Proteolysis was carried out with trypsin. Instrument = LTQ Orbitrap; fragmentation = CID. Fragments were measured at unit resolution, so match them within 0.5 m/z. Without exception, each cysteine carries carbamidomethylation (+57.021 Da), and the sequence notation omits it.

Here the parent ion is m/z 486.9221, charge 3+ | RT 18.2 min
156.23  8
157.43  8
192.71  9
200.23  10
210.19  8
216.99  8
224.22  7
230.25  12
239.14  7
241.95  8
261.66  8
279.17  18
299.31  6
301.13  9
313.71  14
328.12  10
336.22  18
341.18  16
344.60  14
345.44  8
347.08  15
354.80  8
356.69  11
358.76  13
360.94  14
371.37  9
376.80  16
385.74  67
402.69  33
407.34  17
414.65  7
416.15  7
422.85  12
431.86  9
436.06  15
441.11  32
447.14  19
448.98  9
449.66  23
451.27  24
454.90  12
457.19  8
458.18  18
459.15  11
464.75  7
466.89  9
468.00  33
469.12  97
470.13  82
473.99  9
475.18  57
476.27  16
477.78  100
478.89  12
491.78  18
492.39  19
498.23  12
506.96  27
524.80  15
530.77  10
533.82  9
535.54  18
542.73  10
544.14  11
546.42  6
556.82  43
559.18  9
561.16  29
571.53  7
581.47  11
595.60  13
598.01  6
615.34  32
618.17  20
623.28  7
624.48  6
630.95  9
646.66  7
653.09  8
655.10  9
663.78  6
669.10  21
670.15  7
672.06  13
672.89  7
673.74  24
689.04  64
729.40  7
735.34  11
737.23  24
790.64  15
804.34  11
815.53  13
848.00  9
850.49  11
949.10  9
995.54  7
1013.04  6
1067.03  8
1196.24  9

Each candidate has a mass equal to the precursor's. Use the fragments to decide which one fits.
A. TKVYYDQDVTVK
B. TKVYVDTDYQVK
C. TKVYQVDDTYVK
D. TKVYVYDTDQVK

A

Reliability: confident, 99%
Ions assigned: 347.08 (y3), 561.16 (y5), 689.04 (y6), 804.34 (y7), 402.69 (y7++), 615.34 (y10++), 655.10 (b5), 328.12 (b5++), 385.74 (b6++), 449.66 (b7++), 556.82 (b9++), 544.14 (y5-NH3), 498.23 (b8-H2O++), 301.13 (a3), 441.11 (b7-H2O++ or b7-NH3++), 475.18 (b4-NH3 or y8-H2O++)